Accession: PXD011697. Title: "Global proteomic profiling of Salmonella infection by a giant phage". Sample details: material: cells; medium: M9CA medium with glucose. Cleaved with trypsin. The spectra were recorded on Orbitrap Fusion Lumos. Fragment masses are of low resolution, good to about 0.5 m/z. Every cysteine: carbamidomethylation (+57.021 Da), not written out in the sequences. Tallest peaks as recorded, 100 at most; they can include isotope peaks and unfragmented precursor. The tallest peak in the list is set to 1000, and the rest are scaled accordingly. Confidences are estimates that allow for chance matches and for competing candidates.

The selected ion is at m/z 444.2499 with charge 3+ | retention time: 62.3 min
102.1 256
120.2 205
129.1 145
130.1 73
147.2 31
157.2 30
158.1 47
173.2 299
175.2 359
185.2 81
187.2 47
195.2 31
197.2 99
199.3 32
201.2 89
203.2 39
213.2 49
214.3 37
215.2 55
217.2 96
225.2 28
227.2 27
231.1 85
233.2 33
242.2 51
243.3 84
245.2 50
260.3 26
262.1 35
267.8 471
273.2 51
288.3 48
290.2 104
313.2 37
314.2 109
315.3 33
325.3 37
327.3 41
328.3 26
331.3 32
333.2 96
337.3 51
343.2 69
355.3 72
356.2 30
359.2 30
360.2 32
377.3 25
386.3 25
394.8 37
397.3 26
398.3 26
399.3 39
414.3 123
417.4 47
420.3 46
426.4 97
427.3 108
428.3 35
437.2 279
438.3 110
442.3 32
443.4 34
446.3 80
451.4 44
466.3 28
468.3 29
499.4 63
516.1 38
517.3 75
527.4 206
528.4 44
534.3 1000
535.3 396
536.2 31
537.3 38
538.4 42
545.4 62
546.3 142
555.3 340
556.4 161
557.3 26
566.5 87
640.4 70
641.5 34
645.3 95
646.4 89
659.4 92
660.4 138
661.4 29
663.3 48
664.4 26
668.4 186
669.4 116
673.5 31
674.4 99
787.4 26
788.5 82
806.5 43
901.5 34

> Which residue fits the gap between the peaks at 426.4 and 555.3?
That is a gap of 128.9, so it matches glutamate (E) (residue mass 129.0).

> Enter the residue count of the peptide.
A total of 11 residues.

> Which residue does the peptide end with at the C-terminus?
Arginine, written R.

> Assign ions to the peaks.
y1 +R at 175.2 | y2 +D at 290.2 | y3 +F at 437.2 | y4 +P at 534.3 | y4^2 at 267.8 | y5 +E at 663.3 | b2 +KL at 242.2 | b3 +I at 355.3 | b4 +A at 426.4 | b5 +E at 555.3 | b6 +L at 668.4 | y1-NH3 at 158.1 | y2-NH3 at 273.2 | y4-NH3 at 517.3 | b2-NH3 at 225.2 | b3-H2O at 337.3 | a3 at 327.3 | imm. F at 120.2 | y3 M+1 at 438.3 | y4 M+1 at 535.3 | b5 M+1 at 556.4 | y5 M+1 at 664.4

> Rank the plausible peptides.
KLIAELEPFDR
Estimated confidence: 0.99

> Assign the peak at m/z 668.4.
The signal at m/z 668.4 corresponds to b6, namely the first 6 residues (KLIAEL), charge 1+.

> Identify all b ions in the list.
b2, b3, b4, b5 and b6.